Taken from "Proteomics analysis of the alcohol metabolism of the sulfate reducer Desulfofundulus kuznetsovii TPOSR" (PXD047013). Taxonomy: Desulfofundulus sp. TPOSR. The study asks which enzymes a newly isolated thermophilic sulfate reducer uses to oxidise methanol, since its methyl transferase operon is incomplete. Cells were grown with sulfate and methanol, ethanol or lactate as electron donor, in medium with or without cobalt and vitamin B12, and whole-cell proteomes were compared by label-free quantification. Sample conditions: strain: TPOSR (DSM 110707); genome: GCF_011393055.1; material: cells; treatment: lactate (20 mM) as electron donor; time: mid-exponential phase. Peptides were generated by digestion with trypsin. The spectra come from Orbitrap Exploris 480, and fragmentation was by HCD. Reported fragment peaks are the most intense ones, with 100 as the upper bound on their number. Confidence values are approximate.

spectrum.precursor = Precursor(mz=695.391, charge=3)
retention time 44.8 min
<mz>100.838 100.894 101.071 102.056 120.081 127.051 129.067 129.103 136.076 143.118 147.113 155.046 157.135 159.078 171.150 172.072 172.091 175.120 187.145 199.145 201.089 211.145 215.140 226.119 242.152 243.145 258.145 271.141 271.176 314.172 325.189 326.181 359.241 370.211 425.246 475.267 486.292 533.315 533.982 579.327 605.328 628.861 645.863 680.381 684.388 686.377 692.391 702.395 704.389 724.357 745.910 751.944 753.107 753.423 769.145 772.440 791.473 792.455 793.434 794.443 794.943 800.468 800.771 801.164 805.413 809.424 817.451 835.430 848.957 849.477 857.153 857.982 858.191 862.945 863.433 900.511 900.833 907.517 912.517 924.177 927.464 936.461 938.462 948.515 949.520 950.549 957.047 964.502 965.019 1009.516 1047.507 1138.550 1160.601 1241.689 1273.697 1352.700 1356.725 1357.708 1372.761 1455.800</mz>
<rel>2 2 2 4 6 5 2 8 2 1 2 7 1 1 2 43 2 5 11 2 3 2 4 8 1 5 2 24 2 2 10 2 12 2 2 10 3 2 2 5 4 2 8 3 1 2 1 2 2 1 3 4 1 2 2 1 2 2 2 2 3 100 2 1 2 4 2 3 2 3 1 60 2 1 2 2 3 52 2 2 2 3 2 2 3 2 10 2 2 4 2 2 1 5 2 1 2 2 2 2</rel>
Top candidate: unidentified